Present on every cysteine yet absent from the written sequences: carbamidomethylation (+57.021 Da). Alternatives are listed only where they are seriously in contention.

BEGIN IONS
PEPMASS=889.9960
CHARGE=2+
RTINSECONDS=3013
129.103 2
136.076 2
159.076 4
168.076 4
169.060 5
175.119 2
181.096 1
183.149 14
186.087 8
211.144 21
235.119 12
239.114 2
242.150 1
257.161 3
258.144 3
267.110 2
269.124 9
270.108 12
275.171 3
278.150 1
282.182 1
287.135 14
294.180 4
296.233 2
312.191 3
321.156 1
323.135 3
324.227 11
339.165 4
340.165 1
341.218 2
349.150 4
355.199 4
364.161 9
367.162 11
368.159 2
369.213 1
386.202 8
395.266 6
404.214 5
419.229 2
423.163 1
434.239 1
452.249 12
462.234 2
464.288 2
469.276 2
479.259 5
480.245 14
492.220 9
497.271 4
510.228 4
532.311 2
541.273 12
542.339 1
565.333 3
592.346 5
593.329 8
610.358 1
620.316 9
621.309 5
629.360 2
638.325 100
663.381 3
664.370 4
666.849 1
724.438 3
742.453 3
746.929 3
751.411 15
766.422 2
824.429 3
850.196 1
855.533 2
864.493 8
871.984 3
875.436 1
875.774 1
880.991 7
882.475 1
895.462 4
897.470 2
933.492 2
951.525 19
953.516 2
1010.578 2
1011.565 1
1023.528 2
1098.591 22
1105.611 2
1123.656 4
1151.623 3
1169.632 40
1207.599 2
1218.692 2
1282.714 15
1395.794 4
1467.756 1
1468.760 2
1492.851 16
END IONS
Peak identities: 638.33 y5 | 1169.63 y10 | 1098.59 y9 | 211.14 int. PL | 951.53 y8 | 1492.85 y13 | 1282.71 y11 | 751.41 y6 | 480.25 b5-NH3 | 287.14 b3 | 183.15 int. PL-CO | 235.12 int. PH | 541.27 y4 | 270.11 b3-NH3 | 324.23 int. PLI | 367.16 b4-NH3 | 269.12 b3-H2O | 364.16 int. PHE | 620.32 y5-H2O | 492.22 int. PHEQ | 186.09 b2 | 864.49 y7 | 386.20 y3-H2O | 593.33 b6-NH3 | 880.99 precursor-H2O^2 | 395.27 int. PLIA | 479.26 b5-H2O | 592.35 b6-H2O | 404.21 y3 | 169.06 b2-NH3 | 664.37 b7-NH3 | 294.18 int. TPL-H2O | 168.08 b2-H2O | 1395.79 y12 | 497.27 b5 | 1123.66 b11-H2O | 159.08 int. GT | 746.93 y13^2 | 663.38 b7-H2O | 275.17 y2 | 258.14 y2-NH3 | 1151.62 y10-H2O | 257.16 y2-H2O | 312.19 int. TPL | 469.28 a5 | 129.10 y1-H2O | 239.11 int. HE-CO | 419.23 int. IAFS | 267.11 int. HE | 369.21 int. GTPL | 610.36 b6
Top candidate: QGTPLIAFSLLPHEQK
Posterior probability: 0.99
Alternative assignments: -
Modified residues: none
Chemical formula: C82H131N21O23
Precursor error: +2.7 ppm
Bonds covered: 13 of 15
Observed mass: 1777.977 Da

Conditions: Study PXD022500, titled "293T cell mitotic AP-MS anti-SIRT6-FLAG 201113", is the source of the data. This sample is of Homo sapiens origin. The sample: strain: HEK293T; material: cells; treatment: paclitaxel (mitotic arrest); time: mitosis; medium: DMEM with 10% fetal bovine serum; extract: anti-FLAG immunoprecipitation, in-gel digest. Cleavage enzyme: trypsin. Measured on Q Exactive HF (HCD).